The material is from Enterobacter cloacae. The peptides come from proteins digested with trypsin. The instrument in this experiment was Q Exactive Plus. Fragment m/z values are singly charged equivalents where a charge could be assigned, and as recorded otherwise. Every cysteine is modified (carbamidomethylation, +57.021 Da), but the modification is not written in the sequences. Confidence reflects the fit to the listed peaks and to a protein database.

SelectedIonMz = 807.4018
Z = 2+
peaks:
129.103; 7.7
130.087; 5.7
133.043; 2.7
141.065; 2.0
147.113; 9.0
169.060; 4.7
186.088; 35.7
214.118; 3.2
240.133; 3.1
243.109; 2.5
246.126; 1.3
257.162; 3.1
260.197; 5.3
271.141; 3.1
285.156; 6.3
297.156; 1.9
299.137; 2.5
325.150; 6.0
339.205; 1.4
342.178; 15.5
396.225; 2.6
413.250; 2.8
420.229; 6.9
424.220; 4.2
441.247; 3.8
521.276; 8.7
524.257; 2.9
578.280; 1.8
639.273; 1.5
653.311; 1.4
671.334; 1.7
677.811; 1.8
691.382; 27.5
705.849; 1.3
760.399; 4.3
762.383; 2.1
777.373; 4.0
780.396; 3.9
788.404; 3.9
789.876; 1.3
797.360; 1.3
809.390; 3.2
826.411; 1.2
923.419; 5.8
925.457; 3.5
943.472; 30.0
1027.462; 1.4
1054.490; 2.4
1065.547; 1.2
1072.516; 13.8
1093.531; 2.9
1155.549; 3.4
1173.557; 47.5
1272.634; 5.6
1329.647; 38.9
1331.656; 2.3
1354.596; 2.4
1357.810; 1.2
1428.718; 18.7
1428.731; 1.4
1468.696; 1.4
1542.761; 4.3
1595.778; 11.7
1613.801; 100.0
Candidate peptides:
  ANVGVTEHN(deam)GITCLK [95%]
Calculated mass: 1612.7879 Da | Share of listed intensity explained: 87% | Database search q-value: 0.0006 | Neutral mass: 1612.789 Da
Annotation:
* 147.11 = y1
* 260.20 = y2
* 420.23 = y3
* 521.28 = y4
* 691.38 = y6
* 943.47 = y8
* 1072.52 = y9
* 1173.56 = y10
* 1272.63 = y11
* 1329.65 = y12
* 1428.72 = y13
* 1542.76 = y14
* 186.09 = b2
* 285.16 = b3
* 342.18 = b4
* 441.25 = b5
* 671.33 = b7
* 923.42 = b9
* 1093.53 = b11
* 1354.60 = b13
* 677.81 = b13^2
* 129.10 = y1-H2O
* 130.09 = y1-NH3
* 788.40 = y7-H2O
* 925.46 = y8-H2O
* 1054.49 = y9-H2O
* 1155.55 = y10-H2O
* 578.28 = y10-H2O^2
* 705.85 = y13-H2O^2
* 169.06 = b2-NH3
* 325.15 = b4-NH3
* 424.22 = b5-NH3
* 257.16 = a3
* 413.25 = a5
* 1613.80 = precursor
* 214.12 = int(NV)
* 271.14 = int(NVG)
* 133.04 = imm C(cam)